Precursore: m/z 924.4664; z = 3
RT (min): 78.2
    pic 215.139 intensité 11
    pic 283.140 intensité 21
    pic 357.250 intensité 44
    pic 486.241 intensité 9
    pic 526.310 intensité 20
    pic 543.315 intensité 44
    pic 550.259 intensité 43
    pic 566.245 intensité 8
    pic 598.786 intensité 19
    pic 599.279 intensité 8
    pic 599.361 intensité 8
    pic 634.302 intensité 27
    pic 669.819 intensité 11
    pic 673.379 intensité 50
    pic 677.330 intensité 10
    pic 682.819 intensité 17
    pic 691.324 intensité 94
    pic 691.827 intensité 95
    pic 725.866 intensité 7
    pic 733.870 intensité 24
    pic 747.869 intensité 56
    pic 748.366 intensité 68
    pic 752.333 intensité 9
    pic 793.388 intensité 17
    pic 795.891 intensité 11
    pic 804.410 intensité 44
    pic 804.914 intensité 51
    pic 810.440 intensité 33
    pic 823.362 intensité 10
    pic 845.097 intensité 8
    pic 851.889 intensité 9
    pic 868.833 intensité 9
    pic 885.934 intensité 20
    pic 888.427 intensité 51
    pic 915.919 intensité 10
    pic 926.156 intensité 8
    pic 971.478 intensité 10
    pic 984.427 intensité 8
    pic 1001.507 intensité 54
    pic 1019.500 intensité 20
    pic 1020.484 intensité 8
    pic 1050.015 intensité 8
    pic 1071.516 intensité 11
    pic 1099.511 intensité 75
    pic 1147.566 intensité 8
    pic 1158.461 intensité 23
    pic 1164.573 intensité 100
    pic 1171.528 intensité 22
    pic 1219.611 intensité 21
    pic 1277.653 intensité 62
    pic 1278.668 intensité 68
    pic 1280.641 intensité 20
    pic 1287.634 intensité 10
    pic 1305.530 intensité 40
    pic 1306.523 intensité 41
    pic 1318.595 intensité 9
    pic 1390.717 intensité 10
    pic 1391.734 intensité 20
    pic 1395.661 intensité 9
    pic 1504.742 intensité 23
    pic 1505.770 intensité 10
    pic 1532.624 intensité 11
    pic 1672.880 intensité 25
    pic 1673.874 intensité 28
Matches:
1. [+43.0058]-IRNVFHC[+57.0215]EPANILYIC[+57.0215]ENQPLK [very strong]
Modifications: carbamylation on the N-terminus, carbamidomethylation on C7 and carbamidomethylation on C16
Chemical formula: C122H191N35O35S2
Monoisotopic mass: 2770.3683 Da
Mass error: +3.3 ppm
Intensity explained: 65%
Backbone bonds with an ion: 13 of 21
From protein: Schlafen family member 5 (SLFN5, Q08AF3)
Location: 595-616
Taxon: Homo sapiens
Assigned peaks: 283.140 int(PAN) | 357.250 y_3 | 526.310 b_4 | 550.259 b_8 2+ | 598.786 b_9 2+ | 599.361 y_5 | 634.302 b_10 2+ | 673.379 b_5 | 682.819 b_11-NH3 2+ | 691.324 b_11 2+ | 691.827 b_11 2+ M+1 | 747.869 b_12 2+ | 748.366 b_12 2+ M+1 | 795.891 b_13-NH3 2+ | 804.410 b_13 2+ | 804.914 b_13 2+ M+1 | 810.440 b_6 | 885.934 b_14 2+ | 888.427 y_7 | 1001.507 y_8 | 1050.015 y_17 2+ | 1071.516 a_8 | 1099.511 b_8 | 1164.573 y_9 | 1277.653 y_10 | 1672.880 y_14 | 1673.874 y_14 M+1

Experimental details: Organism(s): Homo sapiens. The sample: strain: U2OS; treatment: untreated; time: 0 h; extract: His10-SUMO-2 conjugate purification (denaturing). Digestion protease: trypsin. Peptide fragmentation: HCD.